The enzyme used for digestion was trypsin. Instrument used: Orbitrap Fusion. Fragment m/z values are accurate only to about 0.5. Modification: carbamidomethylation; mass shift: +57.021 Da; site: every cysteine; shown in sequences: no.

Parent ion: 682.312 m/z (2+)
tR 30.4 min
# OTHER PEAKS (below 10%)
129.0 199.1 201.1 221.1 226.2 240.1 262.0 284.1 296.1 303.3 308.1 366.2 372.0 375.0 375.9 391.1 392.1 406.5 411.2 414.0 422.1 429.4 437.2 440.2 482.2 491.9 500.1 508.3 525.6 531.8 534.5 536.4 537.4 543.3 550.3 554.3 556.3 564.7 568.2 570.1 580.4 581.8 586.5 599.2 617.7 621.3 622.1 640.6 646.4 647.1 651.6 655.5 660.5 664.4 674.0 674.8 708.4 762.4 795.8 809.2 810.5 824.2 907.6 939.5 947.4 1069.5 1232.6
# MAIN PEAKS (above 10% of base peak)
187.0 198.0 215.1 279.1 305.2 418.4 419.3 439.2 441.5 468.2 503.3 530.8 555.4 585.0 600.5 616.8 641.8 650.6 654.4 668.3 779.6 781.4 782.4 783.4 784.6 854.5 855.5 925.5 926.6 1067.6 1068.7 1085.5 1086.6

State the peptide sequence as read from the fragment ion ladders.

Precursor at m/z 682.312 and 2+, hence neutral mass 1362.609 Da.

From the C-terminus, the y series, with water plus one proton (19.018) as its origin:
y? 305.2: +286.2 = an unread stretch
y? 418.4: +113.2 = L/I
y? 555.4: +137.0 = H
y? 654.4: +99.0 = V
y? 783.4: +129.0 = E
y? 854.5: +71.1 = A
y? 925.5: +71.0 = A
y? 1085.5: +160.0 = C(+57.02)
y? 1232.6: +147.1 = a mass that would fit F, or M(+15.99)
Whole peptide (MH+) minus the last y ion: 131.0 = M

b series, read from the N-terminus, starting from a proton (1.007):
b2 279.1: +278.1 = a gap that could be D + Y, or F + M, or M + M(+15.99)
b3 439.2: +160.1 = C(+57.02)

Combined: M[147.1 Da]CAAEVHL[286.2 Da]. These steps give only the mass of each gap. L = Leu or Ile.

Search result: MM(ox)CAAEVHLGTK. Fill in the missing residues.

M(ox) accounts for the 147.1 gap (calc. 147.035).
GTK accounts for the 286.2 gap (calc. 286.164).
Total: 1362.609 Da calculated, 1362.609 Da from the precursor.

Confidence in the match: confident, 98%
Ion assignments: [(1085.5, "y10"), (1086.6, "y10 isotope"), (854.5, "y8"), (555.4, "y5"), (925.5, "y9"), (654.4, "y6"), (279.1, "b2"), (855.5, "y8 isotope"), (783.4, "y7"), (926.6, "y9 isotope"), (418.4, "y4"), (616.8, "y11(2+)"), (305.2, "y3"), (439.2, "b3"), (1067.6, "y10-18"), (534.5, "y10-18(2+)"), (543.3, "y10(2+)"), (1232.6, "y11"), (482.2, "a4"), (556.3, "y5 isotope"), (537.4, "y5-18"), (907.6, "y9-18"), (411.2, "a3"), (655.5, "y6 isotope")]